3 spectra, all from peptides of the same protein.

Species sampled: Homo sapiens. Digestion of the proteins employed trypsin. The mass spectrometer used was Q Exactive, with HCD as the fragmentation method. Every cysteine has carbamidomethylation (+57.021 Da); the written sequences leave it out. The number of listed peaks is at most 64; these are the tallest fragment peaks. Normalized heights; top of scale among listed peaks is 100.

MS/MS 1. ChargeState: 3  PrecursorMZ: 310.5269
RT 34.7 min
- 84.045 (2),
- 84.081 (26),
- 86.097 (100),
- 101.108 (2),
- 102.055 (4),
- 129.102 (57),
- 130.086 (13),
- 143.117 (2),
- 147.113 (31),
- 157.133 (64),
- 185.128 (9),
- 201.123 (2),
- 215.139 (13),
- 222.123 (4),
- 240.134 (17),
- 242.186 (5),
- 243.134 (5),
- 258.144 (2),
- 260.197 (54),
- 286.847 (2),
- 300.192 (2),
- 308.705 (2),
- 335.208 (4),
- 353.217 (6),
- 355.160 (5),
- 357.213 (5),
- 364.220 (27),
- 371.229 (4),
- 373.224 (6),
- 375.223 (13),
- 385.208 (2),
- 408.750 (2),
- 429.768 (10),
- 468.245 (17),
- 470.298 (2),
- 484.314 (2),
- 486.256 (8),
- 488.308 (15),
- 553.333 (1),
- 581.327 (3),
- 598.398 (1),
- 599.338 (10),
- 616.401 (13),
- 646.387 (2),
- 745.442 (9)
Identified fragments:
  147.113 y(1) +K
  260.197 y(2) +L
  375.223 y(3) +D
  488.308 y(4) +I
  616.401 y(5) +K
  308.705 y(5) 2+
  745.442 y(6) +E
  373.224 y(6) 2+
  429.768 y(7) 2+ +L
  286.847 y(7) 3+
  185.128 b(2) +AL
  129.102 y(1)-H2O
  130.086 y(1)-NH3
  242.186 y(2)-H2O
  357.213 y(3)-H2O
  470.298 y(4)-H2O
  300.192 y(5)-NH3 2+
  364.220 y(6)-H2O 2+
  157.133 a(2)
  215.139 internal LE-CO
  240.134 internal EK-H2O
  243.134 internal LE
  258.144 internal EK
  353.217 internal LEK-H2O
  371.229 internal LEK
  484.314 internal LEKI
  486.256 internal EKID
  84.045 E-H2O immonium
  84.081 K-NH3 immonium
  86.097 L/I immonium
  101.108 K immonium
  102.055 E immonium
Top candidate: ALEKIDLK
Assignment confidence: 0.99
Other candidates: none found

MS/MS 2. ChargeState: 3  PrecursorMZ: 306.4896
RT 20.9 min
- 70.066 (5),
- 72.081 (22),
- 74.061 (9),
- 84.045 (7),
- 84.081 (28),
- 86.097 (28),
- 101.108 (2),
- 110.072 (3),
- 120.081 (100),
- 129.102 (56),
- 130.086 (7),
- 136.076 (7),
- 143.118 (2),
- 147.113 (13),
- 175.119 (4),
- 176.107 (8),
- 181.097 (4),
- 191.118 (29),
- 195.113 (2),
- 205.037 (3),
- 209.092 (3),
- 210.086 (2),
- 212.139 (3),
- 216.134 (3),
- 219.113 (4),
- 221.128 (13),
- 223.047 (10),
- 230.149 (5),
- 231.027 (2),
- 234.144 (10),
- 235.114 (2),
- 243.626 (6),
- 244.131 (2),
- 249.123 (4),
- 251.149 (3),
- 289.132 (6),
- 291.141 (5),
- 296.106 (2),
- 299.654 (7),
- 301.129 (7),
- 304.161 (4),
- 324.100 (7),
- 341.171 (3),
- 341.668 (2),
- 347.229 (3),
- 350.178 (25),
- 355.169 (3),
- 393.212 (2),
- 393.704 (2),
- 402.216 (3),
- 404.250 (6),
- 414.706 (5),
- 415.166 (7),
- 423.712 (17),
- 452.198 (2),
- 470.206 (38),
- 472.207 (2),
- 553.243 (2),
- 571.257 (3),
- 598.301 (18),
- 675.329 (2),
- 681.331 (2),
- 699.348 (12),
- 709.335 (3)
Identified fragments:
  147.113 y(1) +K
  74.061 y(1) 2+
  470.206 y(3) +YC
  598.301 y(4) +K
  299.654 y(4) 2+
  699.348 y(5) +T
  350.178 y(5) 2+
  423.712 y(6) 2+ +F
  219.113 b(2) +AF
  129.102 y(1)-H2O
  130.086 y(1)-NH3
  289.132 y(2)-H2O
  452.198 y(3)-H2O
  291.141 y(4)-NH3 2+
  681.331 y(5)-H2O
  341.171 y(5)-H2O 2+
  341.668 y(5)-NH3 2+
  414.706 y(6)-H2O 2+
  191.118 a(2)
  212.139 internal TK-H2O
  221.128 internal FT-CO
  230.149 internal TK
  249.123 internal FT
  296.106 internal YC-CO
  324.100 internal YC
  393.212 internal TKY
  553.243 internal TKYC
  84.081 K-NH3 immonium
  101.108 K immonium
  120.081 F immonium
  136.076 Y immonium
Top candidate: AFTKYCK
Assignment confidence: 0.99
Other candidates: none found

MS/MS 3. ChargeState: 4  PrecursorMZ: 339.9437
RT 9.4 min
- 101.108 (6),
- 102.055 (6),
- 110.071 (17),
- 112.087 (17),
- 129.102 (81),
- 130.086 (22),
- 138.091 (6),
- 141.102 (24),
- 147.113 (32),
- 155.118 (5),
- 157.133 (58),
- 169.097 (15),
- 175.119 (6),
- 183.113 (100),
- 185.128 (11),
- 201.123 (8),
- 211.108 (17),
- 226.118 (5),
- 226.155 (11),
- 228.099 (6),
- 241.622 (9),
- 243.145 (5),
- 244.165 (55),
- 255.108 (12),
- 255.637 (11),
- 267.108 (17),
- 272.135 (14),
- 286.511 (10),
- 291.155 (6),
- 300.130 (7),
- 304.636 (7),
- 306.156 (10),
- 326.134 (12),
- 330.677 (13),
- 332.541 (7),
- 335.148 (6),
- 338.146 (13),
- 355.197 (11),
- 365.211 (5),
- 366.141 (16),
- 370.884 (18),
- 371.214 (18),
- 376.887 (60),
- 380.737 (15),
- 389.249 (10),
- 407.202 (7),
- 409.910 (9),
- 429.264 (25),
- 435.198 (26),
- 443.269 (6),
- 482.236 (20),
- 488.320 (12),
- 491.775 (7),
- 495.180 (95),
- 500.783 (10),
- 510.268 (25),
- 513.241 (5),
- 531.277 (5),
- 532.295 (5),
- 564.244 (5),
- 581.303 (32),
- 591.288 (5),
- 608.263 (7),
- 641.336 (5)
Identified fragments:
  147.113 y(1) +K
  389.249 y(3) +NK
  488.320 y(4) +V
  380.737 y(7) 2+ +GSK
  429.264 y(8) 2+ +P
  286.511 y(8) 3+
  376.887 y(10) 3+ +DR
  409.910 y(11) 3+ +V
  129.102 y(1)-H2O
  130.086 y(1)-NH3
  211.108 b(2)-H2O
  326.134 b(3)-H2O
  482.236 b(4)-H2O
  241.622 b(4)-H2O 2+
  102.055 a(1)
  201.123 a(2)
  101.108 K immonium
  112.087 R-NH3 immonium
Top candidate: EVDRPGSKVNKK
Assignment confidence: 0.90
Other candidates: none found

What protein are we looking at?
Large ribosomal subunit protein uL3 (RPL3, P39023).

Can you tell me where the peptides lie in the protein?
EVDRPGSKVNKK (59-70), AFTKYCK (129-135), ALEKIDLK (359-366).

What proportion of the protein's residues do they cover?
7% of the sequence (27 out of 403 residues).